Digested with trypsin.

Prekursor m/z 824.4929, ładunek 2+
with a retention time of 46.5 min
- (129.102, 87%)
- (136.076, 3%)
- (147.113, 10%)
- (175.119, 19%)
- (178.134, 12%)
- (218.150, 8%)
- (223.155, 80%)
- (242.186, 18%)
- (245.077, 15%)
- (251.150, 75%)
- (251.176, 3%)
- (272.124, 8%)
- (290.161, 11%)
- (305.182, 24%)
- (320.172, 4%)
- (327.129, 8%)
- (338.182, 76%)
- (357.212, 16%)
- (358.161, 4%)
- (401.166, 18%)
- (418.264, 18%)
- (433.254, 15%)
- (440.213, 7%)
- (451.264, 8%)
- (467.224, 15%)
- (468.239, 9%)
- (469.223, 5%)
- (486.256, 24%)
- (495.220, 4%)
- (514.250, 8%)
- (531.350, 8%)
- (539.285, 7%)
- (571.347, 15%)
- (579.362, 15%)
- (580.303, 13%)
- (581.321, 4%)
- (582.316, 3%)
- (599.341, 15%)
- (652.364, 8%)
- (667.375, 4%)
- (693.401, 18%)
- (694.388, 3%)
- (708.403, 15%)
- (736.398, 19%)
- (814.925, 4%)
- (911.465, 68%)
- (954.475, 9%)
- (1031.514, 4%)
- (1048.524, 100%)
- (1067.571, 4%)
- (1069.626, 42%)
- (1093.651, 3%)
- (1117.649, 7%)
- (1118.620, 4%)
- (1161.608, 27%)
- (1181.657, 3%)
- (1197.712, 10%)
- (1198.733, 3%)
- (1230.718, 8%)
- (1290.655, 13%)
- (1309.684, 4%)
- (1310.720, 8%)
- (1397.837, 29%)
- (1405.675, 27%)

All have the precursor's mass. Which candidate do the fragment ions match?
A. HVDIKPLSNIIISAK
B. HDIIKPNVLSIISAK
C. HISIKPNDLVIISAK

Chosen: C (HISIKPNDLVIISAK). How many b and y ions does each candidate match? 7 for A, 7 for B and 13 for C.

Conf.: confident, 99%
Identified fragments:
147.113 → y_1
218.150 → y_2
305.182 → y_3
418.264 → y_4
531.350 → y_5
1069.626 → y_10
1197.712 → y_11
1397.837 → y_13
251.150 → b_2
338.182 → b_3
451.264 → b_4
579.362 → b_5
1230.718 → b_11
129.102 → y_1-H2O
320.172 → b_3-H2O
433.254 → b_4-H2O
223.155 → a_2
327.129 → internal PND
440.213 → internal PNDL
539.285 → internal PNDLV
652.364 → internal PNDLVI
Looks chimeric with: LKDEIHSMIIEYR/2 at m/z 823.93, with y_1 175.119, b_2 242.186, b_3 357.212, y_3 467.224, b_4 486.256, b_5 599.341, b_6 736.398, y_7 911.465, b_8 954.475, y_8 1048.524, y_9 1161.608, y_10 1290.655, b_11 1309.684, y_11 1405.675